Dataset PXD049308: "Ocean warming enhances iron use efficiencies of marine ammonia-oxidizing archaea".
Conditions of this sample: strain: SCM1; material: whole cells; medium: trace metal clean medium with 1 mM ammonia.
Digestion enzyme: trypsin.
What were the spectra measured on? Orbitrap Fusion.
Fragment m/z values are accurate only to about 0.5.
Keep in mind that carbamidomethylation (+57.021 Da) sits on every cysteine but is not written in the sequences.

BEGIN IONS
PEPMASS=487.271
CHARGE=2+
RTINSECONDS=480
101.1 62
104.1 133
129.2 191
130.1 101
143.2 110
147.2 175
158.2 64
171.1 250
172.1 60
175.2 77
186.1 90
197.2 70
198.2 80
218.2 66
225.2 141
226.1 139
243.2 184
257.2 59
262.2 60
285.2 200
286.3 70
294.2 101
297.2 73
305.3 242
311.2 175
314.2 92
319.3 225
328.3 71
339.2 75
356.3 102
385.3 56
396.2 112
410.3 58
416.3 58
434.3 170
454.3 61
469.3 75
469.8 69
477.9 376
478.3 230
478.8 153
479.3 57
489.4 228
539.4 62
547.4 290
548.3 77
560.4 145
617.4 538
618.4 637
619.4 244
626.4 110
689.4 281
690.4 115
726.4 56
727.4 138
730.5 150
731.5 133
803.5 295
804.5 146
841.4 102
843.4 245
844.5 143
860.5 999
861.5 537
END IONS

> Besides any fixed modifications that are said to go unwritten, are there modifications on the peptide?
None to report.

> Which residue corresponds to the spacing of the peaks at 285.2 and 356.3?
The observed gap, 71.1, agrees with the residue mass of alanine (A), 71.0.

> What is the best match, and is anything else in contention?
1. IGNAALESAK (prob. 99%)

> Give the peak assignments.
129.2 y(1)-H2O | 143.2 a(2) | 147.2 y(1) | 171.1 b(2) | 218.2 y(2) | 257.2 a(3) | 285.2 b(3) | 305.3 y(3) | 328.3 a(4) | 339.2 b(4)-NH3 | 356.3 b(4) | 410.3 b(5)-NH3 | 416.3 y(4)-H2O | 434.3 y(4) | 477.9 precursor-H2O++ | 547.4 y(5) | 548.3 y(5) M+1 | 618.4 y(6) | 619.4 y(6) M+1 | 689.4 y(7) | 690.4 y(7) M+1 | 803.5 y(8) | 804.5 y(8) M+1 | 843.4 y(9)-NH3 | 844.5 y(9)-NH3 M+1 | 860.5 y(9) | 861.5 y(9) M+1

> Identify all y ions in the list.
y1, y2, y3, y4, y5, y6, y7, y8 and y9.

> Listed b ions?
b2, b3 and b4.

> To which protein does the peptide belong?
Oxidoreductase domain protein (Nmar_0136, A9A1R5), residues 330 to 339.